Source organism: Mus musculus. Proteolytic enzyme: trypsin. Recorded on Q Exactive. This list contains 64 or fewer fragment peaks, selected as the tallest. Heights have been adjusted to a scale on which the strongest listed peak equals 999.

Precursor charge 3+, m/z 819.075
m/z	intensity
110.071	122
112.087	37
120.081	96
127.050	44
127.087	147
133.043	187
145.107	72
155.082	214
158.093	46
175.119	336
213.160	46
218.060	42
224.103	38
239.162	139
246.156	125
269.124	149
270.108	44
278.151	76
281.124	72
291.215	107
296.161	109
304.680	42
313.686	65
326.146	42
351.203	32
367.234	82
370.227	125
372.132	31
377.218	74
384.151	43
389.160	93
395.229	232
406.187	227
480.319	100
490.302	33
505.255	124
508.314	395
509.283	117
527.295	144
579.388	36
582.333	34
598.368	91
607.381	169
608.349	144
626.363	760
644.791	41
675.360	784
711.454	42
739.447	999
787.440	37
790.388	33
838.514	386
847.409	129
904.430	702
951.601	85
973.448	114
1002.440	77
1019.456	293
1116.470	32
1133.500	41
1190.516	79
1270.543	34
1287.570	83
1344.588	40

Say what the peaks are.
175.12: y1 +R; 246.16: y2 +A; 406.19: y3 +C(+57.02); 505.26: y4 +V; 675.36: y6 +GL; 790.39: y7 +D; 847.41: y8 +G; 904.43: y9 +G; 1019.46: y10 +N(+0.98); 1133.50: y11 +N; 1190.52: y12 +G; 1287.57: y13 +P; 1344.59: y14 +G; 527.30: b4; 626.36: b5 +V; 739.45: b6 +L; 838.51: b7 +V; 951.60: b8 +I; 158.09: y1-NH3; 389.16: y3-NH3; 1002.44: y10-NH3; 1116.47: y11-NH3; 1270.54: y13-NH3; 509.28: b4-H2O; 608.35: b5-H2O; 598.37: a5; 711.45: a6; 127.09: internal GP-CO; 155.08: internal GP; 213.16: internal VL; 218.06: internal C(+57.02)G; 269.12: internal PGN; 278.15: internal PPT-H2O; 296.16: internal PPT; 326.15: internal GPGN; 372.13: internal C(+57.02)GPG; 384.15: internal PGNN(+0.98); 395.23: internal PPTV; 508.31: internal PPTVL; 607.38: internal PPTVLV; 112.09: imm R-NH3; 133.04: imm C(cam)

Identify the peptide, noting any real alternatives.
1. (+144.10)-SPPTVLVIC(+57.02)GPGNN(+0.98)GGDGLVC(+57.02)AR, near certain

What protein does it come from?
NAD(P)H-hydrate epimerase (Naxe, Q8K4Z3), residues 101 to 123.

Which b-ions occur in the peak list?
b4, b5, b6, b7 and b8.

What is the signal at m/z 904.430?
At m/z 904.430 the ion is y9, which denotes the last 9 residues (GGDGLVCAR), charge 1+.